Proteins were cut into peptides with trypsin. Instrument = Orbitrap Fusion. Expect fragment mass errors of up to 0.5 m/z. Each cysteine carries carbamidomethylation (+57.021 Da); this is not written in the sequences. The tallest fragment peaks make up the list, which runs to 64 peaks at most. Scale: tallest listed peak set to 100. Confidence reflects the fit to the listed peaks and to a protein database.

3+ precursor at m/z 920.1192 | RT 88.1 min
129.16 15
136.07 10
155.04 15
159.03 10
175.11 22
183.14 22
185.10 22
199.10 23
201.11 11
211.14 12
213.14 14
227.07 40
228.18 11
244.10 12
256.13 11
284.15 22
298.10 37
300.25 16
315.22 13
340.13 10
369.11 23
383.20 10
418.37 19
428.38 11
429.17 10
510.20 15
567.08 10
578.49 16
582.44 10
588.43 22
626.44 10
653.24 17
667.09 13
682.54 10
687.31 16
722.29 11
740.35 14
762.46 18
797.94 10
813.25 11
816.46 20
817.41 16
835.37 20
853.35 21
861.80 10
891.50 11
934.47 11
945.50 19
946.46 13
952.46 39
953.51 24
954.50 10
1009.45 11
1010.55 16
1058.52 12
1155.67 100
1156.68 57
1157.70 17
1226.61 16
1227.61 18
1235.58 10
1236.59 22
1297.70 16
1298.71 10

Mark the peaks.
1155.67,y_10
1156.68,y_10+i
952.46,b_10
588.43,y_5
175.11,y_1
853.35,b_9
816.46,y_7
835.37,b_9-H2O
418.37,y_3 or b_9-H2O(2+)
945.50,y_8
762.46,y_14(2+)
653.24,b_7
1226.61,y_11
578.49,y_10(2+)
1297.70,y_12
687.31,y_6
740.35,b_8
946.46,y_8+i
667.09,b_14(2+)
1058.52,y_9
211.14,a_2
1009.45,b_11
934.47,b_10-H2O
722.29,b_8-H2O or b_15-H2O(2+)
1298.71,y_12+i
159.03,Imm-W
1235.58,b_13

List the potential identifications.
THGNGDASLVGPEPEAAPLEEVGLGWR (secure, 99%)

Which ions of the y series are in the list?
y1, y5, y6, y7, y8, y9, y10, y11, y12 and y14.

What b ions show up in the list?
b7, b8, b9, b10, b11, b13 and b14.